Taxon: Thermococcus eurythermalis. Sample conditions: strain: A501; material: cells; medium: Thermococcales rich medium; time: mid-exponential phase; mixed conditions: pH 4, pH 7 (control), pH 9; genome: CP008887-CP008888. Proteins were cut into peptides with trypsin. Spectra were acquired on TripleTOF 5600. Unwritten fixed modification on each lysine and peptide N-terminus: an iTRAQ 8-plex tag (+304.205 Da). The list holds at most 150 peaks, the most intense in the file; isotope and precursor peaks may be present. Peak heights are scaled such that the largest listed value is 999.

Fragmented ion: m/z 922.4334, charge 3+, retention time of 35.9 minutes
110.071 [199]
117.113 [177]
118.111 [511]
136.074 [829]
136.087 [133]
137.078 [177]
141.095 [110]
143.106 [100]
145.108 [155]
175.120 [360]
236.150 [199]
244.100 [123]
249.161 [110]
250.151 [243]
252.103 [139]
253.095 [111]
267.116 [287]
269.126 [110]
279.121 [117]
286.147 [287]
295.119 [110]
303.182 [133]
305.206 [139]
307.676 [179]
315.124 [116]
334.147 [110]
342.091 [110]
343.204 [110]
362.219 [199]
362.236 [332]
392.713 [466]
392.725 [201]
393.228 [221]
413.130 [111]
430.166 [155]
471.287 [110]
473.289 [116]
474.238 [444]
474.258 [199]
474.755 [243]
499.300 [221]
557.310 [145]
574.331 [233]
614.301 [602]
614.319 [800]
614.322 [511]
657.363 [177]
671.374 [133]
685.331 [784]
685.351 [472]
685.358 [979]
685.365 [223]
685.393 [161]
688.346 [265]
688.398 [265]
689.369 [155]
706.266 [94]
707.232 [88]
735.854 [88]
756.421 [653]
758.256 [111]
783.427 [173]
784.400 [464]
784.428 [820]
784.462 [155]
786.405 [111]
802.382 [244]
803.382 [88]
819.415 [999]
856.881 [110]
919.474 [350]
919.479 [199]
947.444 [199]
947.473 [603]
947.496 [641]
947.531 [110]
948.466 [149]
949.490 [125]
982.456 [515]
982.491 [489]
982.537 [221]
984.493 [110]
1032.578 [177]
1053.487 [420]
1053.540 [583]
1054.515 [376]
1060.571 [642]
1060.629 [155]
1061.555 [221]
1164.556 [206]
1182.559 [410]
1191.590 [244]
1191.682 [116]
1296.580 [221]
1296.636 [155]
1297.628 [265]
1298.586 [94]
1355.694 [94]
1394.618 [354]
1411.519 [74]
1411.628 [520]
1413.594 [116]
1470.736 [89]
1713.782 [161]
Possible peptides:
- GHDAVYIMYDNEAYMNTGIQR - 99%
Modifications: only the fixed ones; Calculated mass: 2764.2892 Da; Error: -3.9 ppm; Cleavages seen: 19 of 20
Fragment matches: 175.120 (y1); 303.182 (y2); 473.289 (y4); 574.331 (y5); 688.398 (y6); 819.415 (y7); 982.491 (y8); 1053.540 (y9); 1182.559 (y10); 1296.580 (y11); 1411.628 (y12); 362.236 (b1); 499.300 (b2); 250.151 (b2++); 614.319 (b3); 307.676 (b3++); 685.358 (b4); 784.428 (b5); 392.713 (b5++); 947.496 (b6); 474.258 (b6++); 1060.571 (b7); 1191.590 (b8); 856.881 (b12++); 286.147 (y2-NH3); 557.310 (y5-NH3); 671.374 (y6-NH3); 802.382 (y7-NH3); 1164.556 (y10-H2O); 1394.618 (y12-NH3); 982.456 (y16-H2O++); 471.287 (a2); 657.363 (a4); 1032.578 (a7); 253.095 (int(HD)); 110.071 (immonium H); 136.074 (immonium Y); 117.113 (reporter ion); 118.111 (reporter ion); 137.078 (immonium Y iso1); 803.382 (y7-NH3 iso1)